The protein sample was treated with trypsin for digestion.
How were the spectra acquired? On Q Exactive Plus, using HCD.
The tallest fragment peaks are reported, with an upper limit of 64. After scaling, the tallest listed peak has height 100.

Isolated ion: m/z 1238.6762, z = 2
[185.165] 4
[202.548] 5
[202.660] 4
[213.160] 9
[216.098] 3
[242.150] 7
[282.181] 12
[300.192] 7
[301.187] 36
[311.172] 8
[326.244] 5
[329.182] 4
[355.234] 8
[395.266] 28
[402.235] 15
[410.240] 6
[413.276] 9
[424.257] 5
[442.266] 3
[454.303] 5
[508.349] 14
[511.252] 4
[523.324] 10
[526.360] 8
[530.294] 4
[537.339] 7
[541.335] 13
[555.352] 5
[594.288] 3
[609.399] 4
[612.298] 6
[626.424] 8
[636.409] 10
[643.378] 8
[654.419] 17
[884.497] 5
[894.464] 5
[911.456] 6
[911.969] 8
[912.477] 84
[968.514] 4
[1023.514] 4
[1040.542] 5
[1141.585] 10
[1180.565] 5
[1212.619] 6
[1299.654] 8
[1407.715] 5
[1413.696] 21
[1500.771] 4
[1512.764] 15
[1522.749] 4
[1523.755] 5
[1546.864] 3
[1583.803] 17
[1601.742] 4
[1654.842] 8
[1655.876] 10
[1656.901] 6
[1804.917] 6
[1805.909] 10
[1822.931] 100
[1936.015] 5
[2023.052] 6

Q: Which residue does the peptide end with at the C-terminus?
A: Lysine, written K.

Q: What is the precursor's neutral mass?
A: It is 2475.338 Da, since (m/z − 1.00728) × 2 gives that value.

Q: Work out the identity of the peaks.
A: y3 +PGK at 301.187, y4 +T at 402.235, y5 +Q at 530.294, y6 +L at 643.378, y9 +PGD at 912.477, y10 +Q at 1040.542, y11 +T at 1141.585, y12 +A at 1212.619, y13 +S at 1299.654, y14 +N at 1413.696, y15 +V at 1512.764, y16 +A at 1583.803, y17 +A at 1654.842, y19 +PA at 1822.931, y19²⁺ at 911.969, y20 +L at 1936.015, y20²⁺ at 968.514, y21 +S at 2023.052, b2 +VL at 213.160, b3 +L at 326.244, b4 +Q at 454.303, b5 +S at 541.335, b6 +L at 654.419, y9-H2O at 894.464, y10-NH3 at 1023.514, y19-H2O at 1804.917, y19-NH3 at 1805.909, b5-H2O at 523.324, b6-H2O at 636.409, b16-H2O at 1546.864, a2 at 185.165, a6 at 626.424, internal QS at 216.098, internal LQ at 242.150, internal LPA at 282.181, internal PAAA at 311.172, internal LQS at 329.182, internal LLQ at 355.234, internal PAAAV at 410.240, internal LLQS at 442.266, internal PGDLQ at 511.252, internal PGDLQT at 612.298

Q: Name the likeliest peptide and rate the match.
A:
  VLLQSLPAAAVNSATQPGDLQTPGK	0.99

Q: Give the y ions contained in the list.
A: y3, y4, y5, y6, y9, y10, y11, y12, y13, y14, y15, y16, y17, y19, y20 and y21.

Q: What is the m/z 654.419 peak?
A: m/z 654.419 = b6; the first 6 residues (VLLQSL), charge 1+.

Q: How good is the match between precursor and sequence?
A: theoretical_mz=1238.6739; error=+1.8 ppm.